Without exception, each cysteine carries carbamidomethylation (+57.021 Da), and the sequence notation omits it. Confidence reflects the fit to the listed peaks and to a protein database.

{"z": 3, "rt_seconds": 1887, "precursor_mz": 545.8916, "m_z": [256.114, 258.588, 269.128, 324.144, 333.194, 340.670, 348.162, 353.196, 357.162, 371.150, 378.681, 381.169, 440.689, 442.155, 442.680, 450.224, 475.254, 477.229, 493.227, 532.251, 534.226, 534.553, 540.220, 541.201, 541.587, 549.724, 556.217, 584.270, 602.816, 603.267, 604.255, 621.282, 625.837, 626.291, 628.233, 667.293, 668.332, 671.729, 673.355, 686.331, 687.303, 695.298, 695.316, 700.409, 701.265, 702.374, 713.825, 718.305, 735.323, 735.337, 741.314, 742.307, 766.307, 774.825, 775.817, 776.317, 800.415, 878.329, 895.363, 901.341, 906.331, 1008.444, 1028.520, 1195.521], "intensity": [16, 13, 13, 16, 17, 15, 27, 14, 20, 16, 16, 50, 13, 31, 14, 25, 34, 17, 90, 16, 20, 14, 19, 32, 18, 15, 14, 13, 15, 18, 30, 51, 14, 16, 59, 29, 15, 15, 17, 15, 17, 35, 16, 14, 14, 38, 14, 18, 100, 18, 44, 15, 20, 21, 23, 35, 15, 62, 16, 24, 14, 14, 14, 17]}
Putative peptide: SCGHWLCNQCWK
Estimated probability: 99%
Close rivals: none in contention
Mods: only the fixed ones
Elemental formula: C69H98N22O19S3
Monoisotopic mass: 1634.6541 Da
Mass error: -0.7 ppm
Matched intensity: 46%
Backbone bonds with an ion: 8 of 11
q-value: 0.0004
Observed mass: 1634.653 Da
Assigned peaks: [(735.32, "y5"), (493.23, "y3"), (878.33, "y6-NH3"), (628.23, "b5"), (621.28, "y4"), (381.17, "internal GHW"), (741.31, "b6"), (541.20, "internal CGHW"), (442.16, "b4"), (604.26, "y4-NH3"), (901.34, "b7"), (774.83, "y11^2"), (766.31, "y11-NH3^2"), (540.22, "precursor-NH3^3"), (718.31, "y5-NH3"), (333.19, "y2"), (895.36, "y6"), (1008.44, "y7")]

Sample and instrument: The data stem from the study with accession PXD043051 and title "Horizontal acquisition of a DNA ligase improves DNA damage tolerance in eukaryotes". The sample comes from Adineta vaga. Sample conditions: material: whole animal soluble protein extract. The proteins underwent trypsin digestion. The peptides were measured on timsTOF Pro.